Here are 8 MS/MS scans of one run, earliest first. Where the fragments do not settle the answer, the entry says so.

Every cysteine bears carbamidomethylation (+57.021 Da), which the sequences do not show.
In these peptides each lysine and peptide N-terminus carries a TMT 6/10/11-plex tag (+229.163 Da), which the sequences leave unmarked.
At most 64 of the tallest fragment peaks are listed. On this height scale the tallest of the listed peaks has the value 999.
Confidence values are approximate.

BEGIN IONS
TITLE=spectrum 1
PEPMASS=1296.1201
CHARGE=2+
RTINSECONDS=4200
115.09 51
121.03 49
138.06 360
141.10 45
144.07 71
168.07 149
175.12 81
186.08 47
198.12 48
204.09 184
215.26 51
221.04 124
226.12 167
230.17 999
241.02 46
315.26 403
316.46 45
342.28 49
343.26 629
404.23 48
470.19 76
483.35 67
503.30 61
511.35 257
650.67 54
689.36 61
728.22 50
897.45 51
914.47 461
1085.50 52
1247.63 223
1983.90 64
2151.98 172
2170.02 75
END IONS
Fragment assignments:
intact tag 230.17
b1+ 343.26
y8+ 914.47
a1+ 315.26
b3+ 511.35
PQ internal 226.12
y1+ 175.12
PQED internal 470.19
b19-H2O+ 2170.02
a3+ 483.35
y4+ 503.30
y6+ 689.36
y8-NH3+ 897.45
y3+ 404.23
PQ-CO internal 198.12
Matches:
1) LPAPQEDTASEAGT[Phospho]PQGEVQTR [uncertain]
2) LPAPQEDT[Phospho]ASEAGTPQGEVQTR [outside chance]
3) LPAPQEDTAS[Phospho]EAGTPQGEVQTR [outside chance]
Positional isomers that this scan does not fully resolve.

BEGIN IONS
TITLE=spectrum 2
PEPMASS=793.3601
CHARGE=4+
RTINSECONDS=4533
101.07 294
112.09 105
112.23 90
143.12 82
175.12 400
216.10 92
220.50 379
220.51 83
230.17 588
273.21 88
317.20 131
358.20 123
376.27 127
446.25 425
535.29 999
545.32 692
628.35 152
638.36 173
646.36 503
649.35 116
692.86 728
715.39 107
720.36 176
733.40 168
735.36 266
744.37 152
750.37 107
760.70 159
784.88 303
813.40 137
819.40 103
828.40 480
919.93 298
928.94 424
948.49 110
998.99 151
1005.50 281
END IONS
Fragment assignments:
y10-H3PO4++ 535.29
y13-H3PO4++ 692.86
b3+ 545.32
intact tag 230.17
b4+ 646.36
b2+ 446.25
y1+ 175.12
imm Q 101.07
b8+ 1005.50
y6-H3PO4+ 638.36
b5+ 733.40
b4-H2O+ 628.35
b1+ 317.20
y12-H3PO4++ 649.35
b7+ 948.49
b5-H2O+ 715.39
imm R-NH3 112.09
SQ internal 216.10
Matches:
1) SEVTSQSGLS[Phospho]NSSDSLDSSTRPPS[Phospho]VTR [outside chance]
2) SEVTSQSGLSNSS[Phospho]DSLDSSTRPPS[Phospho]VTR [outside chance]
3) SEVTSQSGLSNS[Phospho]SDSLDSSTRPPS[Phospho]VTR [outside chance]
4) SEVTSQSGLS[Phospho]NSSDSLDSSTRPPSVT[Phospho]R [outside chance]
Positional isomers that this scan does not fully resolve.

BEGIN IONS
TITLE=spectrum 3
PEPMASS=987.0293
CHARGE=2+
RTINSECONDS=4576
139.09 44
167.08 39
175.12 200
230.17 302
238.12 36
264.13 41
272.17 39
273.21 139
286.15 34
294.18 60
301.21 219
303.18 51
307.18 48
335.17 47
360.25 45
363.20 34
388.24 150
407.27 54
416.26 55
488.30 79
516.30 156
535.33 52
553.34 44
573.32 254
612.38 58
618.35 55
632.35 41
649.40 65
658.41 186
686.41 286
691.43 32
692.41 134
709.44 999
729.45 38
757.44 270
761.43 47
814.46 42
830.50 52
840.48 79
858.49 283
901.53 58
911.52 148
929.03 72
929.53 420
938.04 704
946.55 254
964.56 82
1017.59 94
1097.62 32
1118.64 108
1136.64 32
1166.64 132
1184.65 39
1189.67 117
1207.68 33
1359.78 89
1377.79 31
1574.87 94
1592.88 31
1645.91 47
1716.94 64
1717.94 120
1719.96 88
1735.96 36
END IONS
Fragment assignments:
y6+ 709.44
precursor-H3PO4++ 938.04
b8+ 929.53
intact tag 230.17
b5+ 686.41
b7+ 858.49
b6+ 757.44
b4+ 573.32
y9-H3PO4+ 946.55
b1+ 301.21
y1+ 175.12
a5+ 658.41
b3+ 516.30
b2+ 388.24
b8-H2O+ 911.52
a1+ 273.21
y6-NH3+ 692.41
b11-H3PO4+ 1166.64
y12-H3PO4+ 1189.67
y11-H3PO4+ 1118.64
y16-H3PO4+ 1574.87
y10-H3PO4+ 1017.59
y14-H3PO4+ 1359.78
b7-H2O+ 840.48
a3+ 488.30
PPV internal 294.18
y5+ 612.38
a8+ 901.53
y3+ 416.26
PPVL internal 407.27
a7+ 830.50
PPVLQ internal 535.33
y2+ 303.18
a2+ 360.25
a6+ 729.45
y2-NH3+ 286.15
b10+ 1097.62
Matches:
1) ASQGLATAPAS[Phospho]PPVLQR [secure]
Theoretical neutral mass: 1972.0346 Da; Bond coverage: 14 of 16

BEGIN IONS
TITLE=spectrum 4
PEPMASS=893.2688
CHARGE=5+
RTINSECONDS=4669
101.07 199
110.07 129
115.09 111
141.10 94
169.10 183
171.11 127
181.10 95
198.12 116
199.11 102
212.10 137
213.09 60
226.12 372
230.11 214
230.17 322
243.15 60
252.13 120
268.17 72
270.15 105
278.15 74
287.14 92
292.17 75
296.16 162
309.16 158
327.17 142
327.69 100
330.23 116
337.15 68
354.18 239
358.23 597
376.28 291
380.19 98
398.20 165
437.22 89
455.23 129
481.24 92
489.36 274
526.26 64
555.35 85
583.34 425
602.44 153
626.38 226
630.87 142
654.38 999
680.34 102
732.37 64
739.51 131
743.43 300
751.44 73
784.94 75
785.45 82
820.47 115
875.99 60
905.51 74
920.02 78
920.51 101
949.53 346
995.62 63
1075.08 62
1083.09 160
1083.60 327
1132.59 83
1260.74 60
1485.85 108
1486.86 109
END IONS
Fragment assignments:
b4+ 654.38
b1+ 358.23
b3+ 583.34
PQ internal 226.12
b7+ 949.53
y17-H3PO4++ isotope 1083.60
intact tag 230.17
y10++ 743.43
y1+ 376.28
y2+ 489.36
PQQ internal 354.18
a4+ 626.38
QT internal 230.11
imm Q 101.07
AP internal 169.10
QTPA internal 398.20
PPT internal 296.16
y17-H3PO4++ 1083.09
TPQ-H2O internal 309.16
y3+ 602.44
y8++ 630.87
TPQ internal 327.17
QT-H2O internal 212.10
y4+ 739.51
TPQQ internal 455.23
imm H 110.07
GL internal 171.11
TPA-H2O internal 252.13
a1+ 330.23
PQ-CO internal 198.12
y12-H3PO4++ 820.47
y10+ isotope 1486.86
y10+ 1485.85
TPA internal 270.15
PT internal 199.11
y14-H3PO4++ isotope 920.51
PT-H2O internal 181.10
AP-CO internal 141.10
TQG internal 287.14
a3+ 555.35
y11-H3PO4++ isotope 785.45
y14-H3PO4++ 920.02
y11-H3PO4++ 784.94
PPT-H2O internal 278.15
b5+ 751.44
GLP internal 268.17
PTQAQ internal 526.26
y6+ 995.62
y8+ 1260.74
Matches:
1) QPQAPPTPQQTPATQTQGLPTQAQAT[Phospho]PQHQQQHLLK [probable]
Theoretical neutral mass: 4461.2960 Da; Bond coverage: 12 of 35

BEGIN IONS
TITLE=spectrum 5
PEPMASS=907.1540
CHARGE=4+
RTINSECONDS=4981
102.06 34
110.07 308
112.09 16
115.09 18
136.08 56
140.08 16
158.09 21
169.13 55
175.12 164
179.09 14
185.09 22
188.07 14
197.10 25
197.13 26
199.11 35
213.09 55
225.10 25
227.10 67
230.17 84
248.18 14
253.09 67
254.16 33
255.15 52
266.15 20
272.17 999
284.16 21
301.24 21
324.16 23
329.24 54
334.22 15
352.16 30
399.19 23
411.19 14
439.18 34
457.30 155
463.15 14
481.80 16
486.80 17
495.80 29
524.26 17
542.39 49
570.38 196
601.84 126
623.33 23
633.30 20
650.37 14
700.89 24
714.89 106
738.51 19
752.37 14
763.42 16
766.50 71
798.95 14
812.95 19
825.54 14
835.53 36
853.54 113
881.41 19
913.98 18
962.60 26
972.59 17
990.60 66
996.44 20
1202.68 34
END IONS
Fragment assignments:
y2+ 272.17
imm H 110.07
b3+ 570.38
y1+ 175.12
b2+ 457.30
b9++ 601.84
b6+ 853.54
b11++ 714.89
intact tag 230.17
b5+ 766.50
PE internal 227.10
HD internal 253.09
b7+ 990.60
imm Y 136.08
PV-CO internal 169.13
PD internal 213.09
b1+ 329.24
y2-NH3+ 255.15
a3+ 542.39
b6-H2O+ 835.53
PE-CO internal 199.11
PDPE internal 439.18
imm E 102.06
b9+ 1202.68
y2-H2O+ 254.16
VHD internal 352.16
b7++ 495.80
PV internal 197.13
a7+ 962.60
SH internal 225.10
SH-CO internal 197.10
PEP internal 324.16
y5+ 623.33
PVSD internal 399.19
PD-CO internal 185.09
PVS internal 284.16
y1-NH3+ 158.09
a1+ 301.24
PVS-H2O internal 266.15
y8+ 996.44
PVSHPD internal 633.30
b13++ 812.95
y7+ 881.41
a5+ 738.51
b15++ 913.98
b7-H2O++ 486.80
y4+ 524.26
b7-H2O+ 972.59
b12++ 763.42
imm R-NH3 112.09
a6+ 825.54
b10++ 650.37
y6+ 752.37
Matches:
1) VQIPVSHPDPEPVSDNEDDSY[Phospho]DEEVHDPR [favoured]
2) VQIPVSHPDPEPVSDNEDDS[Phospho]YDEEVHDPR [outside chance]
3) VQIPVSHPDPEPVS[Phospho]DNEDDSYDEEVHDPR [outside chance]
Positional isomers that this scan does not fully resolve.

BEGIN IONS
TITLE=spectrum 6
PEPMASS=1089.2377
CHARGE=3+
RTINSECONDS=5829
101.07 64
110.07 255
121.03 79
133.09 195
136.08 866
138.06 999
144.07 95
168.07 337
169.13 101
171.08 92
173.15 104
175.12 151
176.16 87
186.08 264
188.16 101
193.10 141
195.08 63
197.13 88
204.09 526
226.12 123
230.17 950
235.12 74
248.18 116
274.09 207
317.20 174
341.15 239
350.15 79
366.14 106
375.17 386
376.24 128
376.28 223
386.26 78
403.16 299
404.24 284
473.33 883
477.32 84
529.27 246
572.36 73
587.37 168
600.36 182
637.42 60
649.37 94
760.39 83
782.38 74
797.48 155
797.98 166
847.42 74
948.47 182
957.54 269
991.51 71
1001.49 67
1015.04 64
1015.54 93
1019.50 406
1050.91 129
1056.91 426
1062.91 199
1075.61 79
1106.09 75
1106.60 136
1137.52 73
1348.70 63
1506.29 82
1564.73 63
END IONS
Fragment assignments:
intact tag 230.17
y2+ 473.33
b8+ 1019.50
b2+ 404.24
y6+ 957.54
y1+ 376.28
b4+ 600.36
b7+ 948.47
b1+ 317.20
y3+ 587.37
y10-H3PO4++ isotope 797.98
y10-H3PO4++ 797.48
b17-H3PO4++ isotope 1106.60
a2+ 376.24
b15++ isotope 1015.54
b5+ 760.39
b17-H3PO4++ 1106.09
b6+ 847.42
a4+ 572.36
a8+ 991.51
b8-H2O+ 1001.49
b15++ 1015.04
Matches:
1) SSPVCSTAPVETEPKLS[Phospho]PSWNPK [secure]
Theoretical neutral mass: 3264.6710 Da; Bond coverage: 12 of 22; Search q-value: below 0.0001

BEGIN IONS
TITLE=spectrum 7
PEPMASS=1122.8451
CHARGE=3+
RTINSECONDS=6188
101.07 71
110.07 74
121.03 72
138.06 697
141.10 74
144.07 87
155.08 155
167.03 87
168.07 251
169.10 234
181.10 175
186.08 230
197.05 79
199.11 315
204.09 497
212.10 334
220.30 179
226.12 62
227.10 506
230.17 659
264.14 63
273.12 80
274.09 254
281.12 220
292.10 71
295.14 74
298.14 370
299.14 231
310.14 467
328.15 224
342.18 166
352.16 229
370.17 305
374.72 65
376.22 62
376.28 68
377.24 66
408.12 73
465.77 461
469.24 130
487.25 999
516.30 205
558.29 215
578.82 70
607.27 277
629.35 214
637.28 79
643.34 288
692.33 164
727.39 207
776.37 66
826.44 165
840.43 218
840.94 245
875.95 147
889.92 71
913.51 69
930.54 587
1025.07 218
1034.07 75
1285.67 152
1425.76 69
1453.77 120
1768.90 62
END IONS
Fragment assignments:
y6+ 487.25
intact tag 230.17
b6-H3PO4+ 930.54
PET-H2O internal 310.14
b6-H3PO4++ 465.77
EPA internal 298.14
PGG internal 212.10
PGGSA internal 370.17
b9-H3PO4++ 643.34
b13-H3PO4++ isotope 840.94
PGGS internal 299.14
PET internal 328.15
b13-H3PO4++ 840.43
y7+ 558.29
b11-H3PO4++ 727.39
b9++ 692.33
b9-H3PO4+ 1285.67
b14-H3PO4++ 875.95
y6-H2O+ 469.24
b11-H3PO4+ 1453.77
GGSA internal 273.12
PET[Phospho] internal 408.12
imm Q 101.07
b8-H3PO4++ 578.82
b11++ 776.37
b1+ 377.24
b4++ 374.72
APG internal 226.12
Matches:
1) FQSRLS[Phospho]PEEPAPEAPETPET[Phospho]PEAPGGSAV [uncertain]
2) FQSRLS[Phospho]PEEPAPEAPET[Phospho]PETPEAPGGSAV [outside chance]
Positional isomers that this scan does not fully resolve.

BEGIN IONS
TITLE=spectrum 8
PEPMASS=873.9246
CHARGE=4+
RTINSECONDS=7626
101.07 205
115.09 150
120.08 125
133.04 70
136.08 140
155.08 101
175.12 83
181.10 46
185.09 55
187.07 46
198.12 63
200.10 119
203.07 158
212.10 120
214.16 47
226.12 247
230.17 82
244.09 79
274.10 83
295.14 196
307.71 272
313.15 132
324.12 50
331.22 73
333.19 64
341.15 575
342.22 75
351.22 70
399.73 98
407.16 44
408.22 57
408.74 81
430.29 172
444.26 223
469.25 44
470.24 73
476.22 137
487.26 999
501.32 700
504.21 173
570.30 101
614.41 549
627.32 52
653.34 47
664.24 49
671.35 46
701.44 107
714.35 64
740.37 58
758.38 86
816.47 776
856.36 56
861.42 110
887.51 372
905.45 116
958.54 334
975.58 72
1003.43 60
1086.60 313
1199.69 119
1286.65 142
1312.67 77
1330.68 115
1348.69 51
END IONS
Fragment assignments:
y5+ 487.26
b6+ 816.47
b3+ 501.32
PQD internal 341.15
b4+ 614.41
b7+ 887.51
b8+ 958.54
b9+ 1086.60
PQ internal 226.12
imm Q 101.07
PQDY internal 504.21
b2+ 430.29
SD internal 203.07
imm Y 136.08
TPGG internal 313.15
imm F 120.08
PGG internal 212.10
b10+ 1199.69
AQ internal 200.10
y9-H3PO4+ 905.45
y14-H3PO4+ 1330.68
b5+ 701.44
PG internal 155.08
y6-H3PO4+ 570.30
y8-H3PO4+ 758.38
SDA internal 274.10
y1+ 175.12
intact tag 230.17
QD internal 244.09
b1+ 331.22
y5-NH3+ 470.24
imm C(cam) 133.04
y3+ 333.19
PQ-CO internal 198.12
y9+ 1003.43
y8+ 856.36
PQDYC internal 664.24
y7-H3PO4+ 671.35
DA internal 187.07
QDY internal 407.16
y5-H2O+ 469.25
Matches:
1) TVAISDAAQLPQDYCTTPGGTLFSTT[Phospho]PGGTR [probable]
Theoretical neutral mass: 3491.6483 Da; Bond coverage: 15 of 30

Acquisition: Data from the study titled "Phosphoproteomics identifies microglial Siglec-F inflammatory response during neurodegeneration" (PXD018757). Organism: Mus musculus. Recorded for this sample: method: TMT labelled, phosphopeptide enrichment, LC-MS/MS. Protein cleavage by trypsin. Acquired with HCD fragmentation.